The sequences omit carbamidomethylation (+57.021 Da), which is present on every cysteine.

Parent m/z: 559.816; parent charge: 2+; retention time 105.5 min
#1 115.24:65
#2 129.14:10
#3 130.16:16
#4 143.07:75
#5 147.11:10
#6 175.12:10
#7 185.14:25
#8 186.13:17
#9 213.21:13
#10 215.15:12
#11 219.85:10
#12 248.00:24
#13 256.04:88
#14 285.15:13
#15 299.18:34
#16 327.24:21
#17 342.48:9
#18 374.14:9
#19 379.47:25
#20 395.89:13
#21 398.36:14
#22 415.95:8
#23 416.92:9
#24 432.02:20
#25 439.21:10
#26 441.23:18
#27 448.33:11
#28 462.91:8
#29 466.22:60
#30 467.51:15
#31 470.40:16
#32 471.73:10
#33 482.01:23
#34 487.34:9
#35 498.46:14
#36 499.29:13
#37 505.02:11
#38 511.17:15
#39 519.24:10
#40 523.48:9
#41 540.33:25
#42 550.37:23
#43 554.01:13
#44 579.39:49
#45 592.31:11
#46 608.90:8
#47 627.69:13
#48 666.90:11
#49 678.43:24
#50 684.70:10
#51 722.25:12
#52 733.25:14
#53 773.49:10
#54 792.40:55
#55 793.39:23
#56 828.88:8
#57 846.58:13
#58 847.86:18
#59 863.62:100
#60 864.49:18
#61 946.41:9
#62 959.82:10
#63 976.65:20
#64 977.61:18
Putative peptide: [+43.0058]-VLANVLSMTK
Match confidence: 85%
Lower-ranked matches: none of these (15%)
Modified residues: carbamylation on the N-terminus
Molecular formula: C48H87N13O15S
Monoisotopic mass: 1117.6165 Da
Intensity explained: 53%
Bond coverage: 7 of 9
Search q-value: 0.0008
Annotation: 115.24 a1, 129.14 y1-H2O, 143.07 b1, 147.11 y1, 256.04 b2, 299.18 a3, 327.24 b3, 441.23 b4, 466.22 y4, 540.33 b5, 579.39 y5, 678.43 y6, 792.40 y7, 793.39 y7 iso1, 863.62 y8, 864.49 y8 iso1, 976.65 y9

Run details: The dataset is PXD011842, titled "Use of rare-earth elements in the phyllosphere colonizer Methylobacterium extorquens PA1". The sample was taken from Methylorubrum extorquens PA1. Sample details: strain: PA1; material: bacterial cells; setting: in planta (Arabidopsis thaliana phyllosphere). The sample was digested using trypsin. Instrument used: Orbitrap Fusion. Fragmentation used: HCD. MS2 resolution: low (0.5 m/z tolerance).